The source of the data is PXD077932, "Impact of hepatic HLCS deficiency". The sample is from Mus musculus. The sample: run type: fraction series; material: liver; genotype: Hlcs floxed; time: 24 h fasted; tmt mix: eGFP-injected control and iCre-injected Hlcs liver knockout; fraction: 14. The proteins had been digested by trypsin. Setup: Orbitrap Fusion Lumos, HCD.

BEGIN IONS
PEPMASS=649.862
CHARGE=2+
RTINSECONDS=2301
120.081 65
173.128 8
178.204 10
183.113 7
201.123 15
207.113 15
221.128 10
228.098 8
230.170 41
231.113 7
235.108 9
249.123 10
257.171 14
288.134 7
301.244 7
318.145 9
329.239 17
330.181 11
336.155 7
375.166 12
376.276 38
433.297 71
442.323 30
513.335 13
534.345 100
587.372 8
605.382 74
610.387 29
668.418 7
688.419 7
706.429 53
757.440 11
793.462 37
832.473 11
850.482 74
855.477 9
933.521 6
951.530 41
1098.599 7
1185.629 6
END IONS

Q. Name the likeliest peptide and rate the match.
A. ISFTGSTATGK[TMT6plex]
Confidence: firm

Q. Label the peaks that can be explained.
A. 376.276 = y1; 433.297 = y2; 534.345 = y3; 605.382 = y4; 706.429 = y5; 793.462 = y6; 850.482 = y7; 951.530 = y8; 1098.599 = y9; 1185.629 = y10; 201.123 = b2; 587.372 = y4-H2O; 688.419 = y5-H2O; 832.473 = y7-H2O; 933.521 = y8-H2O; 183.113 = b2-H2O; 330.181 = b3-H2O; 173.128 = a2; 207.113 = SF-CO internal; 221.128 = FT-CO internal; 231.113 = FT-H2O internal; 235.108 = SF internal; 249.123 = FT internal; 318.145 = SFT-H2O internal; 336.155 = SFT internal; 120.081 = imm F; 230.170 = cleaved tag

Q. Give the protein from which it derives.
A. Succinate-semialdehyde dehydrogenase, mitochondrial (Aldh5a1, Q8BWF0), residues 268 to 278.

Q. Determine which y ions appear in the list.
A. y1, y2, y3, y4, y5, y6, y7, y8, y9 and y10.

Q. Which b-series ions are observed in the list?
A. b2.